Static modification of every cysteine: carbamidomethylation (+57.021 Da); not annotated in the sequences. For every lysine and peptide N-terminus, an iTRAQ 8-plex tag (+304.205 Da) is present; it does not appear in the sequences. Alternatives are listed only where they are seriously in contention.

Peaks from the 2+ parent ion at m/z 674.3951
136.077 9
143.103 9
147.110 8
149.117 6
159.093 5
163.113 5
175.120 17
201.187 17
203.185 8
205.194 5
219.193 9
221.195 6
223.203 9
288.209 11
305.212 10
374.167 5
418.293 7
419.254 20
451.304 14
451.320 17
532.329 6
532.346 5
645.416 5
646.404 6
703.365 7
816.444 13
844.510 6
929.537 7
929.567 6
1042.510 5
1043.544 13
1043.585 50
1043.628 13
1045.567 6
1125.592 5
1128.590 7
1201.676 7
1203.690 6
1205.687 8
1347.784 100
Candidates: {"NILAQLSER": 0.99}
Modifications: only the fixed ones
Precursor mass error: -5.1 ppm
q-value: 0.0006
Taxon: Felis catus
Neutral mass: 1346.776 Da
Stretches of unproven order: A4-Q5, L6-E8
Peaks accounted for:
175.120: y1
305.212: tag ion
374.167: y3-NH3
419.254: b1
532.346: b2
645.416: b3
703.365: y6
816.444: y7
844.510: b5
929.537: y8
1347.784: precursor

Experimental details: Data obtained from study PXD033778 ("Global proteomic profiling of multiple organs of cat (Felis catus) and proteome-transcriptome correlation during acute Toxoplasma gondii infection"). Species: Felis catus. The sample: time: 7 days post-infection. The digest was prepared with trypsin. Mass spectrometer: TripleTOF 5600.